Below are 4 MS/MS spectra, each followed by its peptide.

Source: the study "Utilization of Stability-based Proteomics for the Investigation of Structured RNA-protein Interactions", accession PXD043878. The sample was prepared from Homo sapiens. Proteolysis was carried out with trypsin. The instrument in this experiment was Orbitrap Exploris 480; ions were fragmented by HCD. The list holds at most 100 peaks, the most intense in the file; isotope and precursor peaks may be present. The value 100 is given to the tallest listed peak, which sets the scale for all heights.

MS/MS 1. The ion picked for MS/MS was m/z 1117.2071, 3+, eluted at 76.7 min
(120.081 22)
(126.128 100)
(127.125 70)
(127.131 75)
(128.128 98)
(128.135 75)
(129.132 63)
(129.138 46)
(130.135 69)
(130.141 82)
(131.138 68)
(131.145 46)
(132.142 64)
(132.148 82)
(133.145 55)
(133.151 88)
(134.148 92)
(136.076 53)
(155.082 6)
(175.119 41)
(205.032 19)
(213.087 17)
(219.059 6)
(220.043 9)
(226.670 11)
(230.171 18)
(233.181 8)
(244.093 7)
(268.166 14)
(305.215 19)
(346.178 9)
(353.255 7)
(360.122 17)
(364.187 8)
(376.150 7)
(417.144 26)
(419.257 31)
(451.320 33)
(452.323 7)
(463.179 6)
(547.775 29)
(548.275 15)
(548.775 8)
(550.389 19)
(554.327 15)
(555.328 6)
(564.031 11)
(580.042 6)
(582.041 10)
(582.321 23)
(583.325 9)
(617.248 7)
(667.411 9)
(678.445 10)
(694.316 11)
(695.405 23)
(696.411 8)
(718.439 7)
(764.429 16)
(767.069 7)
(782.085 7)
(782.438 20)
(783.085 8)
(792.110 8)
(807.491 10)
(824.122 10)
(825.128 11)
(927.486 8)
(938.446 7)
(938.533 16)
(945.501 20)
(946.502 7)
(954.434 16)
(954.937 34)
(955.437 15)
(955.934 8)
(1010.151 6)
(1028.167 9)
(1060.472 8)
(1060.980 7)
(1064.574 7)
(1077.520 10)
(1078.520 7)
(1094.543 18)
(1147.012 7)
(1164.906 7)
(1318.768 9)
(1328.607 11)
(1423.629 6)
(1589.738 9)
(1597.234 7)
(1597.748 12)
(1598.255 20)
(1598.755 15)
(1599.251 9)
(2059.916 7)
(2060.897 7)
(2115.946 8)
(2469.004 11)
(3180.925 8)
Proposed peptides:
  [TMTpro]-NYLSYLTAPDYSAFETDIMRNEFER | 0.90
Ion assignments:
m/z 120.081: immonium F
m/z 126.128: reporter ion
m/z 127.125: reporter ion
m/z 127.131: reporter ion
m/z 128.128: reporter ion
m/z 128.135: reporter ion
m/z 129.132: reporter ion
m/z 129.138: reporter ion
m/z 130.135: reporter ion
m/z 130.141: reporter ion
m/z 131.138: reporter ion
m/z 131.145: reporter ion
m/z 132.142: reporter ion
m/z 132.148: reporter ion
m/z 133.145: reporter ion
m/z 133.151: reporter ion
m/z 134.148: reporter ion
m/z 136.076: immonium Y
m/z 175.119: y1
m/z 305.215: cleaved tag
m/z 346.178: int YLS-H2O
m/z 364.187: int YLS
m/z 376.150: int PDY
m/z 419.257: b1
m/z 463.179: int PDYS
m/z 547.775: y8^2
m/z 548.275: y8^2 13C
m/z 548.775: y8^2 13C2
m/z 554.327: a2
m/z 555.328: a2 13C
m/z 582.321: b2
m/z 583.325: b2 13C
m/z 667.411: a3
m/z 694.316: y5
m/z 695.405: b3
m/z 696.411: b3 13C
m/z 764.429: b4-H2O
m/z 782.438: b4
m/z 927.486: b5-H2O
m/z 945.501: b5
m/z 946.502: b5 13C
m/z 954.434: y15^2
m/z 954.937: y15^2 13C
m/z 955.437: y15^2 13C2
m/z 955.934: y15^2 13C3
m/z 1060.472: y17^2
m/z 1060.980: y17^2 13C
m/z 1077.520: y8-NH3
m/z 1078.520: y8-NH3 13C
m/z 1094.543: y8

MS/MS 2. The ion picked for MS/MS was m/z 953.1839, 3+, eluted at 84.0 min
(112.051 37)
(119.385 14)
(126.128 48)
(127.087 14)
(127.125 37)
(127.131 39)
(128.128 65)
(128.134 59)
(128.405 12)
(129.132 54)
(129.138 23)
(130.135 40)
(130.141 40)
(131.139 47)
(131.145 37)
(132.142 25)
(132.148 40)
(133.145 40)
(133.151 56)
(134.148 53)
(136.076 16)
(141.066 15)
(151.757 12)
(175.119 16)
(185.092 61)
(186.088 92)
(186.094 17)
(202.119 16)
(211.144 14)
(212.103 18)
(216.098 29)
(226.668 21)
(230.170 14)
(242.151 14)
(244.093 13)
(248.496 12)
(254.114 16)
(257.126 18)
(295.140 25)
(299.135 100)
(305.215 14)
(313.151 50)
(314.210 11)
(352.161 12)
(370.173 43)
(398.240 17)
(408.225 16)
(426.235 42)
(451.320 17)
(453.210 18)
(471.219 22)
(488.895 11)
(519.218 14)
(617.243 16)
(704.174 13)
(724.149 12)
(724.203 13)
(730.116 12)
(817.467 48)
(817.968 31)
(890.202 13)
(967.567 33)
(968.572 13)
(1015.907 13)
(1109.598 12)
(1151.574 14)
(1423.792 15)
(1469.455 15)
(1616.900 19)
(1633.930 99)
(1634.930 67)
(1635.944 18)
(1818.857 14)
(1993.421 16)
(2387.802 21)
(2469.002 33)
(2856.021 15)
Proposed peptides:
  [Acetyl]-AANATTNPSQLLPLELVDK[TMTpro]CIGSR | 0.90
Ion assignments:
m/z 126.128: reporter ion
m/z 127.125: reporter ion
m/z 127.131: reporter ion
m/z 128.128: reporter ion
m/z 128.134: reporter ion
m/z 129.132: reporter ion
m/z 129.138: reporter ion
m/z 130.135: reporter ion
m/z 130.141: reporter ion
m/z 131.139: reporter ion
m/z 131.145: reporter ion
m/z 132.142: reporter ion
m/z 132.148: reporter ion
m/z 133.145: reporter ion
m/z 133.151: reporter ion
m/z 134.148: reporter ion
m/z 175.119: y1
m/z 185.092: b2
m/z 186.094: b2 13C
m/z 257.126: int ANA
m/z 295.140: int TNP-H2O
m/z 299.135: b3
m/z 305.215: cleaved tag
m/z 313.151: int TNP
m/z 352.161: b4-H2O
m/z 370.173: b4
m/z 426.235: int PSQL
m/z 453.210: b5-H2O
m/z 471.219: b5
m/z 817.467: y12^2
m/z 817.968: y12^2 13C
m/z 967.567: y6
m/z 968.572: y6 13C
m/z 1423.792: y10
m/z 1616.900: y12-NH3
m/z 1633.930: y12
m/z 1634.930: y12 13C
m/z 1635.944: y12 13C2

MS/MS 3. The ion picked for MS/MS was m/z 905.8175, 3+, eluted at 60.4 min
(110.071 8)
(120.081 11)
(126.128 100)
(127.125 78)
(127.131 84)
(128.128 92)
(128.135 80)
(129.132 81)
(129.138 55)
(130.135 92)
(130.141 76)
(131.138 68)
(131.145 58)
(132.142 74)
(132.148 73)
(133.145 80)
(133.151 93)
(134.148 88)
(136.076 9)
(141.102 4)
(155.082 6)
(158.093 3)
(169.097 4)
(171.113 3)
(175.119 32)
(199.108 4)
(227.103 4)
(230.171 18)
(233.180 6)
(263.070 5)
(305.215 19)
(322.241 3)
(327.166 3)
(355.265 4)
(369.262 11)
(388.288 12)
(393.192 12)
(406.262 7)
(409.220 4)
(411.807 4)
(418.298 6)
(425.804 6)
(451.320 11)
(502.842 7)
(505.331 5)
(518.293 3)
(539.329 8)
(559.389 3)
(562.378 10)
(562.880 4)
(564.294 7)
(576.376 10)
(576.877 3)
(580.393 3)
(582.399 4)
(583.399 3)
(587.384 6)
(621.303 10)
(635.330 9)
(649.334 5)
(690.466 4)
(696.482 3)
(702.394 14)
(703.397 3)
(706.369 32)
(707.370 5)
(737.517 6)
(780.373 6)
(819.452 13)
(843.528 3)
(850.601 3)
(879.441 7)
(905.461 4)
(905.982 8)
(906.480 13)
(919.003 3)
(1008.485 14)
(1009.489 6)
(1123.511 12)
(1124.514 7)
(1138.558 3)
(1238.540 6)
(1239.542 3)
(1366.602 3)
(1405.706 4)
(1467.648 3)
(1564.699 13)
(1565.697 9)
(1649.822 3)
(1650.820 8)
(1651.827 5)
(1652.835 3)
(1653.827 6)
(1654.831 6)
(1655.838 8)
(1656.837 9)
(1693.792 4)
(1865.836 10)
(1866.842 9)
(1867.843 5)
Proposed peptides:
  [TMTpro]-K[TMTpro]LPGFPTQDDEVMMLTER | 0.99
Ion assignments:
m/z 120.081: immonium F
m/z 126.128: reporter ion
m/z 127.125: reporter ion
m/z 127.131: reporter ion
m/z 128.128: reporter ion
m/z 128.135: reporter ion
m/z 129.132: reporter ion
m/z 129.138: reporter ion
m/z 130.135: reporter ion
m/z 130.141: reporter ion
m/z 131.138: reporter ion
m/z 131.145: reporter ion
m/z 132.142: reporter ion
m/z 132.148: reporter ion
m/z 133.145: reporter ion
m/z 133.151: reporter ion
m/z 134.148: reporter ion
m/z 158.093: y1-NH3
m/z 175.119: y1
m/z 305.215: cleaved tag
m/z 327.166: int PTQ
m/z 369.262: b1^2
m/z 425.804: b2^2
m/z 502.842: b4^2
m/z 518.293: y4
m/z 576.376: b5^2
m/z 576.877: b5^2 13C
m/z 649.334: y5
m/z 737.517: b1
m/z 780.373: y6
m/z 850.601: b2
m/z 879.441: y7
m/z 919.003: b11^2
m/z 1008.485: y8
m/z 1009.489: y8 13C
m/z 1123.511: y9
m/z 1124.514: y9 13C
m/z 1238.540: y10
m/z 1239.542: y10 13C
m/z 1366.602: y11
m/z 1467.648: y12
m/z 1564.699: y13
m/z 1565.697: y13 13C
m/z 1865.836: y16
m/z 1866.842: y16 13C
m/z 1867.843: y16 13C2

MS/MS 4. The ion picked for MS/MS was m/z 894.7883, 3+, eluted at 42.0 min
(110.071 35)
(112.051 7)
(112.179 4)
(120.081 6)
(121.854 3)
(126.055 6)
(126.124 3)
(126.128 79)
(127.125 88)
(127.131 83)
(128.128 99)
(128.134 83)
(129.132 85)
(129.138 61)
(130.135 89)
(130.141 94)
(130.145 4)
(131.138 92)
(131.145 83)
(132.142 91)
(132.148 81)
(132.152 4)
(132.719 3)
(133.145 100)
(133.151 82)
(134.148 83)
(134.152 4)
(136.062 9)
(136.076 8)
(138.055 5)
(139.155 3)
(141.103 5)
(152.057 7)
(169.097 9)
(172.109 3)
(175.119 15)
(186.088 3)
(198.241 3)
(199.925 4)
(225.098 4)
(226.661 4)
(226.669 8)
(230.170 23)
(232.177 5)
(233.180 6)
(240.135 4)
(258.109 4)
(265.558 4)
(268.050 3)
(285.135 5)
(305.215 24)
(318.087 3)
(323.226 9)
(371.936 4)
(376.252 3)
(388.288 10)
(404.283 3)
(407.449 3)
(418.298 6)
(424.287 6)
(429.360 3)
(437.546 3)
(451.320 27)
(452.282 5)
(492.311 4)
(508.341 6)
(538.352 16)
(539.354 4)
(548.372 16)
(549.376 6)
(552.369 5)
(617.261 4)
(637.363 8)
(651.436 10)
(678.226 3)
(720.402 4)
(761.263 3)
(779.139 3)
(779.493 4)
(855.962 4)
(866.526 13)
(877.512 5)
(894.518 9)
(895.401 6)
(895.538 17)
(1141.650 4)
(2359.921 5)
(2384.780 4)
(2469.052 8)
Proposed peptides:
  [TMTpro]-FGQM[Oxidation]LGSNM[Oxidation]TEFHSQISK[TMTpro] | 0.90
Ion assignments:
m/z 110.071: immonium H
m/z 120.081: immonium F
m/z 126.124: reporter ion
m/z 126.128: reporter ion
m/z 127.125: reporter ion
m/z 127.131: reporter ion
m/z 128.128: reporter ion
m/z 128.134: reporter ion
m/z 129.132: reporter ion
m/z 129.138: reporter ion
m/z 130.135: reporter ion
m/z 130.141: reporter ion
m/z 130.145: reporter ion
m/z 131.138: reporter ion
m/z 131.145: reporter ion
m/z 132.142: reporter ion
m/z 132.148: reporter ion
m/z 132.152: reporter ion
m/z 133.145: reporter ion
m/z 133.151: reporter ion
m/z 134.148: reporter ion
m/z 134.152: reporter ion
m/z 305.215: cleaved tag
m/z 424.287: a1
m/z 451.320: y1
m/z 452.282: b1
m/z 538.352: y2
m/z 539.354: y2 13C
m/z 637.363: b3
m/z 651.436: y3
m/z 720.402: b4-CH4SO
m/z 779.493: y4
m/z 866.526: y5